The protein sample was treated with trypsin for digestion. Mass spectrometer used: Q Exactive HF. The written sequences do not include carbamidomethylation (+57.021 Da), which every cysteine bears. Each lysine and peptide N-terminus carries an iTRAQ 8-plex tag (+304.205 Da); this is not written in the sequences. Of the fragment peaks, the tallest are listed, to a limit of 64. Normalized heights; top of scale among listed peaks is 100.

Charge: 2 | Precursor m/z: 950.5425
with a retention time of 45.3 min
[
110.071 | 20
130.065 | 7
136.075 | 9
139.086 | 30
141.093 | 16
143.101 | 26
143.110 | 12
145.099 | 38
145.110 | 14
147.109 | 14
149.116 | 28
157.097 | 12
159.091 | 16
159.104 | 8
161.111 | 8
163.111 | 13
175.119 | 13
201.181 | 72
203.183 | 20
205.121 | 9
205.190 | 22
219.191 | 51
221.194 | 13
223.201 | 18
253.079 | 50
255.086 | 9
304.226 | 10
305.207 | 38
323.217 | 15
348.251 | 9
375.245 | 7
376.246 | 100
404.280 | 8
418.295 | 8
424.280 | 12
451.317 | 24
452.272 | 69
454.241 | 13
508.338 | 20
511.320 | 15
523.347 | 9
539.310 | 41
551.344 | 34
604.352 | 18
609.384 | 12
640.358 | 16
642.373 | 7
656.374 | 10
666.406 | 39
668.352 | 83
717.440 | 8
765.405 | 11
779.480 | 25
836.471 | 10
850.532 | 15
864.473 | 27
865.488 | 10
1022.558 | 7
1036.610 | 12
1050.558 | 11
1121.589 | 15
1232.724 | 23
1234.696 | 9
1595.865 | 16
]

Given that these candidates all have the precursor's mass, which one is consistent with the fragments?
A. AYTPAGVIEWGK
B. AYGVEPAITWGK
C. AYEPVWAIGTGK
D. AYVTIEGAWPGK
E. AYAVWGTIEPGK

C fits best.

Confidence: 0.99
Explained peaks: 136.075 (Y immonium), 159.091 (W immonium), 348.251 (a1), 376.246 (b1), 451.317 (y1), 454.241 (internal-PVWA), 508.338 (y2), 511.320 (a2), 539.310 (b2), 609.384 (y3), 640.358 (a3), 666.406 (y4), 668.352 (b3), 765.405 (b4), 850.532 (y6), 864.473 (b5), 1022.558 (a6), 1036.610 (y7), 1050.558 (b6), 1121.589 (b7), 1232.724 (y9)